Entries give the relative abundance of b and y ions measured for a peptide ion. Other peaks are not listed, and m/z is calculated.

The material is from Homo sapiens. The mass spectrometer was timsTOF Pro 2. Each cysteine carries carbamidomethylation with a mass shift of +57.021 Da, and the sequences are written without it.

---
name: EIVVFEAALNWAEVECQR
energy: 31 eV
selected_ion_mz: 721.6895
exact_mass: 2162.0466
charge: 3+
mass_to_charge: [342.202, 441.271, 592.251, 652.806, 861.899, 911.433]
height: [100, 91, 57, 90, 47, 58]
ann: ["b3", "b4", "y4", "y10 2+", "y14 2+", "y15 2+"]

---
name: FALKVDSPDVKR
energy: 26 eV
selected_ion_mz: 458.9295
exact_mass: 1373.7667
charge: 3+
mass_to_charge: [201.645, 219.113, 303.214, 307.685, 351.201, 402.282, 458.248, 460.292, 517.309, 522.296, 536.787, 559.360, 578.838, 614.356, 614.362, 674.387, 701.394, 761.419, 816.421, 915.489, 973.499, 1043.584, 1072.567]
height: [51, 33, 37, 40, 27, 27, 36, 41, 32, 35, 23, 23, 27, 97, 100, 22, 61, 23, 90, 43, 24, 5, 10]
ann: ["y3 2+", "b2", "y2", "y5 2+", "y6 2+", "y3", "y8 2+", "b4", "y4", "y9 2+", "b10 2+", "b5", "y10 2+", "y11 2+", "y5", "b6", "y6", "b7", "y7", "y8", "b9", "y9", "b10"]

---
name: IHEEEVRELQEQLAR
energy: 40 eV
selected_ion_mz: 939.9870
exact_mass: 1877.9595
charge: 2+
mass_to_charge: [487.299, 638.278, 737.346, 744.400, 1142.628, 1392.675, 1520.734]
height: [95, 35, 32, 100, 65, 89, 15]
ann: ["y4", "b5", "b6", "y6", "y9", "b11", "b12"]

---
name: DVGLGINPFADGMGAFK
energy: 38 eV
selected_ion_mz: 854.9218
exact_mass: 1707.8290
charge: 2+
mass_to_charge: [272.124, 294.181, 385.208, 422.240, 442.230, 555.314, 610.302, 669.357, 725.329, 796.366, 913.478, 943.434, 984.515, 1040.487, 1154.530, 1156.563, 1267.614, 1324.635, 1344.625, 1437.719]
height: [87, 52, 31, 12, 59, 77, 52, 86, 53, 28, 46, 57, 33, 93, 100, 31, 11, 49, 44, 63]
ann: ["b3", "y2", "b4", "y4", "b5", "b6", "y6", "b7", "y7", "y8", "b9", "y9", "b10", "y10", "y11", "b12", "y12", "y13", "b14", "y14"]

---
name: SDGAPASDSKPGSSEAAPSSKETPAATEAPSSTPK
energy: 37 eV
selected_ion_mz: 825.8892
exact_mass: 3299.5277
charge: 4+
mass_to_charge: [260.088, 331.125, 428.178, 432.245, 459.232, 499.215, 519.277, 578.796, 586.247, 616.330, 687.294, 687.367, 701.274, 722.813, 757.888, 758.332, 788.306, 816.410, 844.921, 893.447, 916.401, 917.457, 928.965, 957.937, 988.495, 1029.005, 1059.532, 1072.983, 1144.548, 1156.584, 1193.074, 1257.632, 1386.675, 1515.656]
height: [71, 98, 9, 33, 17, 56, 17, 40, 39, 74, 74, 44, 36, 32, 28, 55, 9, 16, 31, 100, 43, 39, 48, 39, 33, 54, 8, 37, 7, 30, 9, 40, 28, 34]
ann: ["b3", "b4", "b5", "y4", "y9 2+", "b6", "y5", "y12 2+", "b7", "y6", "b15 2+", "y7", "b8", "b16 2+", "y15 2+", "b17 2+", "b9", "y8", "y17 2+", "y18 2+", "b10", "y9", "y19 2+", "b21 2+", "y10", "y21 2+", "y11", "b23 2+", "y24 2+", "y12", "y25 2+", "y13", "y14", "b17"]

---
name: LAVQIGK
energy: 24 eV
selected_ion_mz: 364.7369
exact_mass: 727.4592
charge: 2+
mass_to_charge: [204.134, 284.197, 317.218, 412.255, 445.277, 525.340, 544.345, 615.382]
height: [12, 5, 46, 13, 27, 9, 87, 100]
ann: ["y2", "b3", "y3", "b4", "y4", "b5", "y5", "y6"]

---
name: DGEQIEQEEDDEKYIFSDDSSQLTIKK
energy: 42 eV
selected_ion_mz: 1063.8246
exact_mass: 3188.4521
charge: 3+
mass_to_charge: [302.098, 430.157, 489.340, 510.290, 543.241, 672.284, 684.854, 800.342, 854.845, 904.546, 929.385, 951.496, 1009.010, 1019.573, 1066.523, 1131.045, 1134.600, 1195.566, 1259.595, 1288.481, 1324.116]
height: [44, 46, 63, 61, 48, 26, 56, 20, 36, 30, 30, 59, 32, 49, 20, 57, 71, 100, 46, 42, 31]
ann: ["b3", "b4", "y4", "y9 2+", "b5", "b6", "y12 2+", "b7", "b14 2+", "y8", "b8", "y16 2+", "y17 2+", "y9", "y18 2+", "y19 2+", "y10", "y20 2+", "y21 2+", "b11", "y22 2+"]

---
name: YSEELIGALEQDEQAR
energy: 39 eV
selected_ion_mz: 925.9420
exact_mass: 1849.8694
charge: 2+
mass_to_charge: [374.215, 503.257, 509.188, 618.284, 622.272, 735.356, 746.343, 792.377, 863.415, 875.385, 976.499, 988.469, 1059.506, 1105.541, 1116.528, 1229.612, 1233.600, 1342.696, 1471.739]
height: [62, 67, 44, 66, 88, 46, 54, 27, 21, 67, 33, 76, 24, 32, 100, 21, 40, 12, 49]
ann: ["y3", "y4", "b4", "y5", "b5", "b6", "y6", "b7", "b8", "y7", "b9", "y8", "y9", "b10", "y10", "y11", "b11", "y12", "y13"]

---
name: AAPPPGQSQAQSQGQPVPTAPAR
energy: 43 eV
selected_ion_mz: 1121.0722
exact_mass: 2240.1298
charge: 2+
mass_to_charge: [343.209, 612.346, 619.320, 808.468, 834.410, 905.448, 1033.506, 1120.538, 1121.606, 1208.638, 1407.734, 1629.798]
height: [100, 84, 13, 13, 29, 35, 56, 62, 14, 87, 44, 71]
ann: ["y3", "y6", "b7", "y8", "b9", "b10", "b11", "b12", "y11", "y12", "y14", "b17"]

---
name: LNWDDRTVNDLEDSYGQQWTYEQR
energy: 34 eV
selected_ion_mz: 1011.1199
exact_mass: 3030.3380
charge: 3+
mass_to_charge: [303.178, 432.220, 505.738, 529.241, 595.283, 598.278, 671.823, 696.331, 723.326, 780.839, 800.369, 837.374, 845.361, 882.410, 901.416, 901.903, 918.905, 947.416, 1000.485, 1010.469, 1011.445, 1016.438, 1075.475, 1114.528, 1138.528, 1168.514, 1195.549, 1219.038, 1229.555, 1300.570, 1342.639, 1358.612, 1560.671]
height: [11, 9, 9, 11, 9, 6, 20, 7, 13, 10, 4, 13, 12, 15, 10, 9, 10, 9, 2, 12, 100, 5, 4, 2, 4, 13, 2, 10, 2, 4, 4, 10, 10]
ann: ["y2", "y3", "y7 2+", "b4", "y4", "y9 2+", "b11 2+", "y5", "y11 2+", "y12 2+", "b6", "b14 2+", "y13 2+", "y6", "b7", "y14 2+", "b15 2+", "b16 2+", "b8", "y7", "b17 2+", "y16 2+", "b18 2+", "b9", "y8", "b19 2+", "y9", "b20 2+", "b10", "b21 2+", "b11", "y10", "y12"]

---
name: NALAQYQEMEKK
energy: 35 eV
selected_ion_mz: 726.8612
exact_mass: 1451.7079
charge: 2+
mass_to_charge: [299.171, 370.208, 498.267, 535.291, 664.333, 792.392, 955.455, 1049.472, 1083.514, 1154.551, 1178.515, 1267.635, 1306.610, 1338.672]
height: [42, 57, 98, 88, 93, 75, 100, 72, 77, 33, 68, 65, 38, 53]
ann: ["b3", "b4", "b5", "y4", "y5", "y6", "y7", "b9", "y8", "y9", "b10", "y10", "b11", "y11"]

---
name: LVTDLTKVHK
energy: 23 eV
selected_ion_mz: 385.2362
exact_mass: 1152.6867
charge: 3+
mass_to_charge: [213.160, 284.172, 306.695, 363.237, 383.240, 420.751, 471.274, 511.335, 520.809, 612.383, 725.467, 840.494, 941.541]
height: [39, 24, 27, 23, 26, 44, 100, 22, 57, 41, 21, 20, 18]
ann: ["b2", "y2", "y5 2+", "y6 2+", "y3", "y7 2+", "y8 2+", "y4", "y9 2+", "y5", "y6", "y7", "y8"]

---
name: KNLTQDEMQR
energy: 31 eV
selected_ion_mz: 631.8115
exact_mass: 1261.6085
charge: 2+
mass_to_charge: [243.145, 356.229, 434.218, 585.336, 678.288, 700.362, 806.346, 829.405, 907.394, 960.445, 1020.478, 1088.504, 1134.521]
height: [63, 16, 19, 29, 100, 21, 60, 24, 37, 7, 15, 20, 34]
ann: ["b2", "b3", "y3", "b5", "y5", "b6", "y6", "b7", "y7", "b8", "y8", "b9", "y9"]